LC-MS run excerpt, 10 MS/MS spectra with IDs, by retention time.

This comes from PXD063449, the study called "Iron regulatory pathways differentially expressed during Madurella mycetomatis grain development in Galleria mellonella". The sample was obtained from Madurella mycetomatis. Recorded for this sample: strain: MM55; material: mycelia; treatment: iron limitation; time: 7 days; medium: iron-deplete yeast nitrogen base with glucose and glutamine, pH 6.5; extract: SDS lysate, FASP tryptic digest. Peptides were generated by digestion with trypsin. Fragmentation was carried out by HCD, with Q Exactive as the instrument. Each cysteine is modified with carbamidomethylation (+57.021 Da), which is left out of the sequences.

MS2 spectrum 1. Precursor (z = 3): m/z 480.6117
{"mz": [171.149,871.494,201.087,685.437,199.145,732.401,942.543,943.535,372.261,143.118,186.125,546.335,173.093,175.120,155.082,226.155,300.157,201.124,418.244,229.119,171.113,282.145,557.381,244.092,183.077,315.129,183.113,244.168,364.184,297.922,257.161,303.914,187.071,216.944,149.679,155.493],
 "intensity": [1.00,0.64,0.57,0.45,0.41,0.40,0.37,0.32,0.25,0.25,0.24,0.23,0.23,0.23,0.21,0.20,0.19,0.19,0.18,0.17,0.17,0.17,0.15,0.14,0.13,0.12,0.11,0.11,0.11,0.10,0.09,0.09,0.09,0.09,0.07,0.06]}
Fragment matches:
y3 +PKK 372.26
y5 +GK 557.38
y7 +GA 685.44
y9 +GE 871.49
y10 +A 942.54
b2 +VV 199.15
a2 171.15
internal GEG 244.09
internal AGK 257.16
internal VEA-H2O 282.15
internal VEA 300.16
internal AGEG 315.13
Call: VVEAVAGEGAGKPKK
Assignment confidence: very likely

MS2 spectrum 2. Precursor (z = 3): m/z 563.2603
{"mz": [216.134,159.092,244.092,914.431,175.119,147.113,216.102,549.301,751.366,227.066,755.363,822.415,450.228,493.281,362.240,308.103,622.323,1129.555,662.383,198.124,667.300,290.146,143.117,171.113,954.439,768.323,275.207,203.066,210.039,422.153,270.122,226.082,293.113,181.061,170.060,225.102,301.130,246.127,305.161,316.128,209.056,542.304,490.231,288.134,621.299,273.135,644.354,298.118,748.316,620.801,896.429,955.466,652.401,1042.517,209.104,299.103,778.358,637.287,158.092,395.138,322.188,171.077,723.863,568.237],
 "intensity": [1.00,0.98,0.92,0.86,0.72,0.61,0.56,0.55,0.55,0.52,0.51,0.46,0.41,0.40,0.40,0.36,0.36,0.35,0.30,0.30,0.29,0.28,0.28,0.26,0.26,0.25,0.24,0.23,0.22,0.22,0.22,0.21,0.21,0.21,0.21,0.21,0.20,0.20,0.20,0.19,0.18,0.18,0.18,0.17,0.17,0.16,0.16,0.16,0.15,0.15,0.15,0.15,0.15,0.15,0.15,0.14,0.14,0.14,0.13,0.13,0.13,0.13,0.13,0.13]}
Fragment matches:
y1 +K 147.11
y2 +K 275.21
y3 +S 362.24
y4 +M 493.28
y5 +E 622.32
y6 +E 751.37
y7 +Y 914.43
y8 +K 1042.52
y9 +S 1129.56
b2 +DQ 244.09
y10-H2O++ 620.80
y12-NH3++ 778.36
b2-H2O 226.08
b2-NH3 227.07
internal YEE 422.15
W immonium 159.09
y10-H2O++ iso1 621.30
Call: DQWESKYEEMSKK
Assignment confidence: near certain

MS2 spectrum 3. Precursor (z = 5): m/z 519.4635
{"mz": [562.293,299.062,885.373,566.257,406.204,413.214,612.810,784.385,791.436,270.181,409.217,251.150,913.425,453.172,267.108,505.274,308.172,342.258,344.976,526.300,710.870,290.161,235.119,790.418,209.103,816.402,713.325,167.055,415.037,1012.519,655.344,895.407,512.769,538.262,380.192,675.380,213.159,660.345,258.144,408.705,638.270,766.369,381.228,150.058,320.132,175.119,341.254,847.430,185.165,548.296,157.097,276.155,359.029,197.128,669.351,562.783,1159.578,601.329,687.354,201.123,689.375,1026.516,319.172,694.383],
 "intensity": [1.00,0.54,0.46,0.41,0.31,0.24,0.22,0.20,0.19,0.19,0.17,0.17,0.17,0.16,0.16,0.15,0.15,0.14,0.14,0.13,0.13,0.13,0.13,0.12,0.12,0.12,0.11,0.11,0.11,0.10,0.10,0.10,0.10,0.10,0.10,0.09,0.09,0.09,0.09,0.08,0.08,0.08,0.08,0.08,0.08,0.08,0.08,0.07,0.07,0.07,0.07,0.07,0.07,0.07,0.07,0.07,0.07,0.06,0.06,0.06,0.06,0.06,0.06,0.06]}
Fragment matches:
y2 +EK 276.16
y3 +H 413.21
y4 +L 526.30
y5 +E 655.34
y6 +E 784.39
y7 +E 913.43
y8 +I 1026.52
b4 409.22
b9 790.42
b11++ +PH 512.77
b12++ +A 548.30
b13++ +E 612.81
b14++ +L 669.35
b22++ 1159.58
b23+++ +E 816.40
y2-H2O 258.14
y5-H2O++ 319.17
y6-H2O 766.37
y7-H2O 895.41
b14-H2O++ 660.35
b15-H2O++ 710.87
internal GLH 308.17
internal ELH 380.19
Call: TGLHPGGVAPHAELTEIEEELHEK
Assignment confidence: near certain

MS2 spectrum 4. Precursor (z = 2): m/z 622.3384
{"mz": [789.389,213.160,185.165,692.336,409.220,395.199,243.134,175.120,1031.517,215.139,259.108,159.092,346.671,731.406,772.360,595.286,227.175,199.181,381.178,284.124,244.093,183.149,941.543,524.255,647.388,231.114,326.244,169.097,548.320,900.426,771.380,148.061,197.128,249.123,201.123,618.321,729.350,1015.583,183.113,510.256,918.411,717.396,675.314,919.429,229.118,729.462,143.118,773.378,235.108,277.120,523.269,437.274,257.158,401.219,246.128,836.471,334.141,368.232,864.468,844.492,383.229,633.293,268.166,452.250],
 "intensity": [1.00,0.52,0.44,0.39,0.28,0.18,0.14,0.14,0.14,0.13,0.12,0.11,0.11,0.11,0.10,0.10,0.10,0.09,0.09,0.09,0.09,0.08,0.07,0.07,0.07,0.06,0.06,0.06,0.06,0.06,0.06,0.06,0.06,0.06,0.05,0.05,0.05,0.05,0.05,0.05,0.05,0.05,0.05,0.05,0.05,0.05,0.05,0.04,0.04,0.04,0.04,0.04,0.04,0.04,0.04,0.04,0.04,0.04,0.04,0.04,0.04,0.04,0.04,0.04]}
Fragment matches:
y1 +R 175.12
y3 +FS 409.22
y5 +AD 595.29
y6 +P 692.34
y6++ 346.67
y7 +P 789.39
y7++ 395.20
y9 +LE 1031.52
b2 +VL 213.16
b3 +L 326.24
y6-NH3 675.31
y7-H2O 771.38
y7-NH3 772.36
y8-H2O 900.43
b4-H2O 437.27
a2 185.17
internal PA 169.10
internal LL-CO 199.18
internal LE-CO 215.14
internal LL 227.18
internal FS 235.11
internal LE 243.13
internal PAD 284.12
internal ADF 334.14
internal PPAD 381.18
Call: VLLEPPADFSR
Assignment confidence: near certain

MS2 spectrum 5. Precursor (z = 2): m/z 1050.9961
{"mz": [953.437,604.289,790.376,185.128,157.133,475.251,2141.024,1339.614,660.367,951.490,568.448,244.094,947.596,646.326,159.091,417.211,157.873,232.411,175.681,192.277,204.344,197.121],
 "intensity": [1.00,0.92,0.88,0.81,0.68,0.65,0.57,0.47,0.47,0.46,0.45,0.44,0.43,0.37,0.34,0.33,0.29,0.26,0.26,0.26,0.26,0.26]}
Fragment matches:
y4 475.25
y5 +E 604.29
y6 +W 790.38
y7 +Y 953.44
b2 +AI 185.13
b4-H2O 417.21
a2 157.13
internal NE 244.09
W immonium 159.09
Call: AIYSVNEGNSLYWEDNVK
Assignment confidence: very likely

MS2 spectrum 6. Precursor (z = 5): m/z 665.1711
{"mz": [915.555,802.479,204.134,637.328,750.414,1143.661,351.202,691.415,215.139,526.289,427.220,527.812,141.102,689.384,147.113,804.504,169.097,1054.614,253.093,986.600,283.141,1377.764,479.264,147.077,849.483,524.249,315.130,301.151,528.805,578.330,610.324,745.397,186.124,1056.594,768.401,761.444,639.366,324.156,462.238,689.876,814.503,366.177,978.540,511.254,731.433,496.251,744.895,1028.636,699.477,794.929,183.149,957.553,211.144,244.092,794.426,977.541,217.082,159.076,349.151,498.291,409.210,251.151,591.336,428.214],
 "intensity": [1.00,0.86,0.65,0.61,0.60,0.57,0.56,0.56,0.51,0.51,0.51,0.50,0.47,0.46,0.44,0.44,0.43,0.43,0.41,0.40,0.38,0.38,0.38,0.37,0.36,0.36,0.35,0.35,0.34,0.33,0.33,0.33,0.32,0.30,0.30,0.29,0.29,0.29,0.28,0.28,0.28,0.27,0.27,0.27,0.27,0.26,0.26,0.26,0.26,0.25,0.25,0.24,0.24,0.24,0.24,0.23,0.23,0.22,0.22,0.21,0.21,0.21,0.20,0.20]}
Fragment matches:
y1 +K 147.11
y5 591.34
y7 +GI 761.44
y9 +PV 957.55
y10 +P 1054.61
y10++ 527.81
y13 +PPE 1377.76
y13++ 689.38
b9 978.54
a2 215.14
Call: EIPLSEVLPAPAGGIDTGVKPPEPPVGIGHHIK
Assignment confidence: very likely
Looks chimeric with: GKDLTDGLLGLVK (2+), giving b2 186.12, b3 301.15, y7 699.48, y8 814.50, y9 915.56, y10 1028.64, y11 1143.66

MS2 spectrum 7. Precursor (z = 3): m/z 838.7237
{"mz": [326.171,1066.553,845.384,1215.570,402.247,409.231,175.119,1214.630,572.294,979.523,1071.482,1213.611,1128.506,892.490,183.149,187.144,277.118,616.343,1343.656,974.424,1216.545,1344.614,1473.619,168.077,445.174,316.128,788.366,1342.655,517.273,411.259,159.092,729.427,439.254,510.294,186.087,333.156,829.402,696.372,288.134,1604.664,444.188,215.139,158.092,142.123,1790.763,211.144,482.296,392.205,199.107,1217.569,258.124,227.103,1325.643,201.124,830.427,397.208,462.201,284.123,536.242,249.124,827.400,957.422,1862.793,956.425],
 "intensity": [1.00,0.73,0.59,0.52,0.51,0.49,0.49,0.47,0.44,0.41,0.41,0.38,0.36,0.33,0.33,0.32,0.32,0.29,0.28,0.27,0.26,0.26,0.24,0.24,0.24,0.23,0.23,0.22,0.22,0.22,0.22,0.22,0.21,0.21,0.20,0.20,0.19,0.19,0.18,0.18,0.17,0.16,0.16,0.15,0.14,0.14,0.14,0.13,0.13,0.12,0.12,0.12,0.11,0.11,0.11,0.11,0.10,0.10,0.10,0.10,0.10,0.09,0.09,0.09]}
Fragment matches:
y1 +R 175.12
y3 +PH 409.23
y4 +Y 572.29
y6 +SE 788.37
y7 +G 845.38
y8 +E 974.42
y9 +P 1071.48
y9++ 536.24
y10 +G 1128.51
y13 +EES 1473.62
y14 +M 1604.66
y15 +W 1790.76
b2 +IT 215.14
y1-NH3 158.09
y3-NH3 392.21
y8-H2O 956.43
b8-H2O 892.49
a2 187.14
internal GPE 284.12
internal PLD 326.17
internal PLDI 439.25
internal PLDIA 510.29
internal PLDIAW 696.37
W immonium 159.09
y8-H2O iso1 957.42
Call: ITPLDIAWMEESGPEGSEYPHR
Assignment confidence: near certain

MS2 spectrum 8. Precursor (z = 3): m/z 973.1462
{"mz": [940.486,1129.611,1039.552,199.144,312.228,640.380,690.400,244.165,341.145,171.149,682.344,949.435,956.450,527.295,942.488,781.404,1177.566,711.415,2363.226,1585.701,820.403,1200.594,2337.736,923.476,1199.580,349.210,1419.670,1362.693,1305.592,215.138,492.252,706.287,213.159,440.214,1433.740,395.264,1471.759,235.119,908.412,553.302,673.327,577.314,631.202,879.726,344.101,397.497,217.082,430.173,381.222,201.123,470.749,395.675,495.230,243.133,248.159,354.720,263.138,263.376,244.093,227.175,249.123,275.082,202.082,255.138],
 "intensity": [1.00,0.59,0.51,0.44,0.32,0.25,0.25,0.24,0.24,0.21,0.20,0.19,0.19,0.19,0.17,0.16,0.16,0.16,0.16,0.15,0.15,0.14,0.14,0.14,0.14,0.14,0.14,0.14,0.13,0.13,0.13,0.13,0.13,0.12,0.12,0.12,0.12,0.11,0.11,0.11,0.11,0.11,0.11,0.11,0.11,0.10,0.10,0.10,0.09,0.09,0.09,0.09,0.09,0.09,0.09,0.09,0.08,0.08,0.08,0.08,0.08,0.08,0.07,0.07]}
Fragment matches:
y2 +PK 244.17
y3 +H 381.22
y5 +YE 673.33
y6 +F 820.40
y7 +E 949.44
y10 +ENI 1305.59
b4 527.30
b5 +I 640.38
b6 +A 711.42
b8 +ND 940.49
b8++ 470.75
b9 +V 1039.55
b10 +C 1199.58
y4-H2O 492.25
b8-NH3 923.48
internal YEH 430.17
Call: RLEQIANDVCNSVLENIEFYEHPK
Assignment confidence: near certain

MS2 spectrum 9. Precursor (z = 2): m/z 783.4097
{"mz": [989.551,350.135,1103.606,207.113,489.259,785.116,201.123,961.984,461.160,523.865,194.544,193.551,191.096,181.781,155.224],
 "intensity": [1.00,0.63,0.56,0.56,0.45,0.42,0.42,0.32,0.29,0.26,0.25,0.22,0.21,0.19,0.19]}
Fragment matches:
y8 989.55
y9 +N 1103.61
b3 +SFD 350.14
a2 207.11
Call: SFDINPLGTWFLR
Assignment confidence: very likely

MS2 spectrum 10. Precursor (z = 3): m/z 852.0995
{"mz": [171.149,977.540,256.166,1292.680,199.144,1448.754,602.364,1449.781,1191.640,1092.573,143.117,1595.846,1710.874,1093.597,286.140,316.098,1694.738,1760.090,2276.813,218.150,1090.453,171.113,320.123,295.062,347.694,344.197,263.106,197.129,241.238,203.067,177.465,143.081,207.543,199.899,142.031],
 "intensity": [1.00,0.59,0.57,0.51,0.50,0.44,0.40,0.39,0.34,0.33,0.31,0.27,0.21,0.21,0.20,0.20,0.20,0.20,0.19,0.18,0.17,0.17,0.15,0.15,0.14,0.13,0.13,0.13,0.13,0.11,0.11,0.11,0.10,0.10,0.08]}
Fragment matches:
y2 +AK 218.15
y5 +RDL 602.36
y8 +FLD 977.54
y9 +D 1092.57
y10 +V 1191.64
y11 +T 1292.68
y14 +FGV 1595.85
y15 +D 1710.87
b2 +VV 199.14
b3 +G 256.17
a2 171.15
internal AA 143.08
internal GL-CO 143.12
internal GL 171.11
internal DS 203.07
internal GLD 286.14
internal DFG 320.12
Call: VVGLDSMAADFGVTVDFLDRDLAK
Assignment confidence: very likely